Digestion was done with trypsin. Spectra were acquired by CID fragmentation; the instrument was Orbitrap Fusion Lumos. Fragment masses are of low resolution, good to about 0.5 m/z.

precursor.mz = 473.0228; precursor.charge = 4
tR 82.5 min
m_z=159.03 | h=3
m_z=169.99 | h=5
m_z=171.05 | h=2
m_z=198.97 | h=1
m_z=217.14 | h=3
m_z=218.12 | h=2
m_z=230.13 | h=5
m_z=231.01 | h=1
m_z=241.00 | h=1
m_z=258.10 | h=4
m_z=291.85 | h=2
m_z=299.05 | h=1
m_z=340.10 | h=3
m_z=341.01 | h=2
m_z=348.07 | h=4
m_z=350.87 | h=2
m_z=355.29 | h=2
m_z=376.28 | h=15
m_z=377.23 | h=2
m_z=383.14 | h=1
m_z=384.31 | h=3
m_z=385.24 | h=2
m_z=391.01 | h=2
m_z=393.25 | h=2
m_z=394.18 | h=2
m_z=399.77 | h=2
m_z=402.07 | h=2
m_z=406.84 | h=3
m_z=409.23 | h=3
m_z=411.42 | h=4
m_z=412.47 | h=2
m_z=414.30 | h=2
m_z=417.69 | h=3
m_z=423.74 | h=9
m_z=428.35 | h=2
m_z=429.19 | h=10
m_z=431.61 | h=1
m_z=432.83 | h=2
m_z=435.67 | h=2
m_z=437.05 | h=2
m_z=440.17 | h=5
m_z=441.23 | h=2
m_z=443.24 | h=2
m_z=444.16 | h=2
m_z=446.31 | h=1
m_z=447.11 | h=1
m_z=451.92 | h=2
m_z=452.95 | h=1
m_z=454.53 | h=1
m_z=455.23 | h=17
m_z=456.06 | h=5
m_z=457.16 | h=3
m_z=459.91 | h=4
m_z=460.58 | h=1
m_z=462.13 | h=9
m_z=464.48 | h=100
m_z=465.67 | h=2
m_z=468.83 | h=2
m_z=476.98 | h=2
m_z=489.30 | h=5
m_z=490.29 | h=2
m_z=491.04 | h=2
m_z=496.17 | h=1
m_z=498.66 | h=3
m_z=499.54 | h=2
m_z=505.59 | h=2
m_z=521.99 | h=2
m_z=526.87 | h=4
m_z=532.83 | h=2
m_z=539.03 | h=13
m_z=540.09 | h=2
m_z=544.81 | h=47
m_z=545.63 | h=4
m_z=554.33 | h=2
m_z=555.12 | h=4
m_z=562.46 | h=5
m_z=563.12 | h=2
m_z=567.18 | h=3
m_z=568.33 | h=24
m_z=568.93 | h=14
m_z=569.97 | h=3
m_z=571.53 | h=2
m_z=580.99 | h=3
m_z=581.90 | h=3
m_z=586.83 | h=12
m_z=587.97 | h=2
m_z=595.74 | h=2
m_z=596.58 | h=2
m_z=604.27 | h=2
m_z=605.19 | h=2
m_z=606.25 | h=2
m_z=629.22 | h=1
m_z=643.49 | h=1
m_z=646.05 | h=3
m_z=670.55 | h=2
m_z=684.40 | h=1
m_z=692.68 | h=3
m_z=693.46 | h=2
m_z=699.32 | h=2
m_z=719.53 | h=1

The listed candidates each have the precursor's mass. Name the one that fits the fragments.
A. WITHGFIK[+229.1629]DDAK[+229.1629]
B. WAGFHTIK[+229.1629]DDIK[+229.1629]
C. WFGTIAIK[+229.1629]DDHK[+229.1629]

Answer: B
A count of matched b and y ions gives 9 for A, 18 for B and 7 for C.

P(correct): 0.99
Fragment matches:
- y1, 376.28
- y2, 489.30
- y3, 604.27
- y10^3, 544.81
- y11^3, 568.33
- b2, 258.10
- b4, 462.13
- b9^3, 429.19
- a2, 230.13
- y6-NH3^2 or y6-H2O^2, 586.83
- y1 13C, 377.23
- y2 13C, 490.29